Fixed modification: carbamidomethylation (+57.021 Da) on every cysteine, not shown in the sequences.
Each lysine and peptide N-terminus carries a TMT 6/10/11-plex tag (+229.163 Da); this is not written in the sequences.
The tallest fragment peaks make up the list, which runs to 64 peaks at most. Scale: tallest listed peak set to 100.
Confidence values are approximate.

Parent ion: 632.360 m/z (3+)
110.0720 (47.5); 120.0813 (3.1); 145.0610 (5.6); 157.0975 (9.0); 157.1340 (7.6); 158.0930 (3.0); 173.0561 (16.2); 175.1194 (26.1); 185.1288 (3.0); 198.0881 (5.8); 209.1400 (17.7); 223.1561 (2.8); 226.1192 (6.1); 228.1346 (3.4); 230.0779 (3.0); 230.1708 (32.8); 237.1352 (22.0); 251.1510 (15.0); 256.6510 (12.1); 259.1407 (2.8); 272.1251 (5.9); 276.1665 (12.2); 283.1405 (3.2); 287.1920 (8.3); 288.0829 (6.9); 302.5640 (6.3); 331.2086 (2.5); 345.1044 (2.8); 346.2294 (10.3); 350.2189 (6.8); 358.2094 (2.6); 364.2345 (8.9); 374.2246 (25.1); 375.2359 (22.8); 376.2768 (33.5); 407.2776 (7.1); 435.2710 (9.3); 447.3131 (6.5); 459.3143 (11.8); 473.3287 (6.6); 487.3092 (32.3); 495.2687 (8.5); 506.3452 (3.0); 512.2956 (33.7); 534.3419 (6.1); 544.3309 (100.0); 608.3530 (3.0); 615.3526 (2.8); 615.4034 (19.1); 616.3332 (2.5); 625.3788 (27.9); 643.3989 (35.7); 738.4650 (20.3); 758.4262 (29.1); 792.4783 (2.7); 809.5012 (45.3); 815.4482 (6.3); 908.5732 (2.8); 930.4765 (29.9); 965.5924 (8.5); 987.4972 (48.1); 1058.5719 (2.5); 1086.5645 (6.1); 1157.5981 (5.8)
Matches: {"GSLGVDGDGVALLHVTR": 0.99}
PTMs: only the fixed ones; Chemical formula: C79[13C]4H140N23[15N]O26; Calculated mass: 1894.0475 Da; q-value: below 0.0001; Protein: Protein FAM234A (Fam234a, Q8C0Z1); Observed mass: 1894.058 Da
Assignments:
ion	m/z
y1	175.1194
y2	276.1665
y3	375.2359
y4	512.2956
y4(2+)	256.6510
y5	625.3788
y6	738.4650
y7	809.5012
y8	908.5732
y9	965.5924
b1	287.1920
b2	374.2246
b3	487.3092
b4	544.3309
b5	643.3989
b6	758.4262
b7	815.4482
b8	930.4765
b9	987.4972
b10	1086.5645
b11	1157.5981
y1-NH3	158.0930
y2-NH3	259.1407
y3-NH3	358.2094
y4-NH3	495.2687
y5-NH3	608.3530
y7-NH3	792.4783
a2	346.2294
a3	459.3143
a5	615.4034
a10	1058.5719
int. DG-CO	145.0610
int. GV	157.0975
int. AL-CO	157.1340
int. DG	173.0561
int. AL	185.1288
int. HV-CO	209.1400
int. LH-CO	223.1561
int. GVA	228.1346
int. GDG	230.0779
int. HV	237.1352
int. LH	251.1510
int. GVD	272.1251
int. DGD	288.0829
int. DGDG	345.1044
int. LHV	350.2189
int. LLH	364.2345
int. ALLH	435.2710
imm(H)	110.0720
cleaved tag	230.1708

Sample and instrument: In terms of species, the sample is from Mus musculus. Sample details: material: skeletal muscle. Enzyme: trypsin. Instrument = Q Exactive HF.